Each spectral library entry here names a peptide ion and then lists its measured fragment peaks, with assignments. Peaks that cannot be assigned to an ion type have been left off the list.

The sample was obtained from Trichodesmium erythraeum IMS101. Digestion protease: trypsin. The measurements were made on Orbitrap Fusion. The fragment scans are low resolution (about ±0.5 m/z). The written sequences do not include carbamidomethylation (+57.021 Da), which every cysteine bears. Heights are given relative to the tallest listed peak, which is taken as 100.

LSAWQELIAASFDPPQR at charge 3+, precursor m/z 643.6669
"159.01","5" (immonium W)
"175.03","12" (y_1)
"201.10","5" (b_2)
"249.08","9" (y_4^2)
"254.09","8" (b_3-H2O)
"400.15","7" (y_3)
"440.13","6" (b_4-H2O)
"479.20","5" (y_4-H2O)
"480.19","6" (y_4-NH3)
"497.16","100" (y_4)
"498.17","28" (y_4+i)
"612.24","8" (y_5)
"715.25","12" (b_6)
"716.30","5" (b_6+i)
"846.21","10" (y_7)
"847.31","4" (y_7+i)
"917.27","6" (y_8)
"941.51","4" (b_8)
"988.38","6" (y_9)
"989.44","4" (y_9+i)
Probability correct: 99%